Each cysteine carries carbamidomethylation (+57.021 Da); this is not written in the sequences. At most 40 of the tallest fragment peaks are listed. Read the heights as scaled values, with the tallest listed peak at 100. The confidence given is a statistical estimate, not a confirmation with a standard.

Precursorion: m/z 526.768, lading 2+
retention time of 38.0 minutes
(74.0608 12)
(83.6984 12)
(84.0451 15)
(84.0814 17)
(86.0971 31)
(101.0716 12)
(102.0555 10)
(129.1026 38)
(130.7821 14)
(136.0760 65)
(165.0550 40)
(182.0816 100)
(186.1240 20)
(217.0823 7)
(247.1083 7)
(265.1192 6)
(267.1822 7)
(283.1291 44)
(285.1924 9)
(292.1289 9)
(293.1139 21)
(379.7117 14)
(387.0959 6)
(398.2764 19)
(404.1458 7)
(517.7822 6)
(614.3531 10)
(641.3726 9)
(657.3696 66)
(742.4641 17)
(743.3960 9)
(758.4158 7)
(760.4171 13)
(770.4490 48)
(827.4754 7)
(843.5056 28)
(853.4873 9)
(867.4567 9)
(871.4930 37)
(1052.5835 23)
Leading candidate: GKVLTDEQY
Confidence: high, 99%
Alternatives: none
Molecular formula: C46H73N11O17; Intensity explained: 44%; Backbone bonds with an ion: 6 of 8; Protein's organism: Homo sapiens; Order not shown by the fragments: G1-K2, T5-D6
Ion assignments:
- y1, 182.0816
- Y immonium, 136.0760
- L/I immonium, 86.0971
- y2-NH3, 293.1139
- b2, 186.1240
- b4, 398.2764
- K-NH3 immonium, 84.0814
- E-H2O immonium, 84.0451
- T immonium, 74.0608
- Q immonium, 101.0716
- E immonium, 102.0555
- b6, 614.3531
- y2-H2O, 292.1289
- b3, 285.1924
- b7, 743.3960
- b3-H2O, 267.1822

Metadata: The sample originates from Homo sapiens. The study profiles MHC class I-presented peptides of human induced pluripotent stem cells to find pluripotency-associated peptides that could serve as shared tumor-specific antigens. Three iPSC lines were analysed either untreated or after interferon gamma treatment to raise MHC-I levels, each in two technical injections. Digestion protocol: none (no protease). Instrument for these spectra: Q Exactive HF.